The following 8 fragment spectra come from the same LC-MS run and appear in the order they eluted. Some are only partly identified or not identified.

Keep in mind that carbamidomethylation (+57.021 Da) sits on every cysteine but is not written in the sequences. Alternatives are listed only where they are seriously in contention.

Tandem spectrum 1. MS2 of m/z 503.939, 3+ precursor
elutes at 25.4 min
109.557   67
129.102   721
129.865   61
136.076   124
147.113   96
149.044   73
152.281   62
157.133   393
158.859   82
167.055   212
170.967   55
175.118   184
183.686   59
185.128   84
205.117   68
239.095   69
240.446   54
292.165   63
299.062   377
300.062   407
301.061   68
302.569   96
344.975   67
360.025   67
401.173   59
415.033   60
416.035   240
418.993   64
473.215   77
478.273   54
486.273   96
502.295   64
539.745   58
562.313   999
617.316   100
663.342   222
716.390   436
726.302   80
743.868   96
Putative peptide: AISDPAVPREEAVR
Confidence: favoured, 70%
Other candidates: other (outside chance, 30%)
Observed mass: 1508.795 Da
Ion assignments: y1 at 175.118 | y8++ at 478.273 | y10++ at 562.313 | y12++ at 663.342 | b2 at 185.128 | a2 at 157.133

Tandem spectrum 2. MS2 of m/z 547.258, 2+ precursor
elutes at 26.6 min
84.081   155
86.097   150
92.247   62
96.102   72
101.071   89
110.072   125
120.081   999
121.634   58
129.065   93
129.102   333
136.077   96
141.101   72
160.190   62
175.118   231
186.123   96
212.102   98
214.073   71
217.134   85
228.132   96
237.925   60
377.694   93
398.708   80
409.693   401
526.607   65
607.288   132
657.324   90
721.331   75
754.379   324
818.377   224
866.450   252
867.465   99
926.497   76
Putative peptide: GAFPNAM[Oxidation]VDR
Confidence: probable, 85%
Other candidates: other (outside chance, 15%)
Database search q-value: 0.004 | Protein's organism: Aspergillus brasiliensis | Observed mass: 1092.501 Da
Ion assignments: y1 at 175.118 | y5 at 607.288 | y6 at 721.331 | y7 at 818.377 | y7++ at 409.693 | b2 at 129.065 | y6-CH4SO at 657.324 | y7-CH4SO at 754.379 | y7-CH4SO++ at 377.694 | a2 at 101.071 | int PN at 212.102 | imm. F at 120.081

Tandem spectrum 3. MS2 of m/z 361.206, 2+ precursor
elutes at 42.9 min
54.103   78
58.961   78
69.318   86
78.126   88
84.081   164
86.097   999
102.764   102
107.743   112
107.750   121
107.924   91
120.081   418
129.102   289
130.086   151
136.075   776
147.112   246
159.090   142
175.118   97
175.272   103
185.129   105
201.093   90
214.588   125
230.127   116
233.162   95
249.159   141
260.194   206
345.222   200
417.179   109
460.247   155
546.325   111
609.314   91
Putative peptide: no confident match
Observed mass: 720.397 Da

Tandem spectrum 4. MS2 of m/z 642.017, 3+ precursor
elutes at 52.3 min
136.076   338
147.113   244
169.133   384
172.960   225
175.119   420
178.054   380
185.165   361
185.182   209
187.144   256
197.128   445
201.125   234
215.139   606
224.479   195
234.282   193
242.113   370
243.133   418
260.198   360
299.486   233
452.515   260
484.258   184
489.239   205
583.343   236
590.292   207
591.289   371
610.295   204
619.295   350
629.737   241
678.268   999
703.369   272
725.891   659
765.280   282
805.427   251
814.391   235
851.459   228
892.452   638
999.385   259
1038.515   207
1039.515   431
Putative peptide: no reliable match
Observed mass: 1923.029 Da

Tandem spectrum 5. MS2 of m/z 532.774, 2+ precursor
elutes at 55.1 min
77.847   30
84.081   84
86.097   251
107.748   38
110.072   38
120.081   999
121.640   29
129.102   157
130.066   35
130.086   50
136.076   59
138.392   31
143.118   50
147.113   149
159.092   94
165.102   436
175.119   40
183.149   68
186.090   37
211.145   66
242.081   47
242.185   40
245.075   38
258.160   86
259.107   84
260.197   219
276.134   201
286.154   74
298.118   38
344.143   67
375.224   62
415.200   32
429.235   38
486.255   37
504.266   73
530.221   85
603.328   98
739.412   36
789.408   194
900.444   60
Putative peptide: none found
Observed mass: 1063.533 Da

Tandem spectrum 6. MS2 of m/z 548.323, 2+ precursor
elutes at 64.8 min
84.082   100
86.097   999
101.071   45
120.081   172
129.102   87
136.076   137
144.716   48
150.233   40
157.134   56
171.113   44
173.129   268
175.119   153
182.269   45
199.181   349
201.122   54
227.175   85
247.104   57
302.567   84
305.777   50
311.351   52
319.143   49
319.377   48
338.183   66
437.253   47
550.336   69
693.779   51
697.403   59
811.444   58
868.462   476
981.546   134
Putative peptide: none found
Observed mass: 1094.631 Da

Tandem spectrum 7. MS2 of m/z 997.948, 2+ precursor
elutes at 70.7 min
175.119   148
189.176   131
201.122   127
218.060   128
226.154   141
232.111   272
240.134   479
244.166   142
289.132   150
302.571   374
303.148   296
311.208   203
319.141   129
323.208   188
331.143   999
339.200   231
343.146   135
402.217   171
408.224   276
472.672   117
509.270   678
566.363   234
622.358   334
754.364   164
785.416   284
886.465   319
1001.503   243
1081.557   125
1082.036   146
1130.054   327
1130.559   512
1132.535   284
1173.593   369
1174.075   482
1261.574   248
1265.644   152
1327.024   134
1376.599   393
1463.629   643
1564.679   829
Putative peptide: no confident match
Observed mass: 1993.881 Da

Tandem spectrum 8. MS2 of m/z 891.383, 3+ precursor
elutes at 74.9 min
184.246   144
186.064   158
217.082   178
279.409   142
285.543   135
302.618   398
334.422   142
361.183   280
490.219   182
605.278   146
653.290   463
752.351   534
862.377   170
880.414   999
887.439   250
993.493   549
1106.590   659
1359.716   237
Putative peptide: no confident match
Observed mass: 2671.127 Da

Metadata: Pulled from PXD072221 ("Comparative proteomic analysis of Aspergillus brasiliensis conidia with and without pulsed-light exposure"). The biological material was derived from Aspergillus brasiliensis CBS 101740. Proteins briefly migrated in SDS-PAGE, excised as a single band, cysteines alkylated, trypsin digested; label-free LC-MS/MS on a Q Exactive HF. Experimental condition: strain: CBS 101740; material: conidia; treatment: untreated control; dose: 0 J/cm2. Proteolytic enzyme: trypsin. The peptides were measured on Q Exactive HF.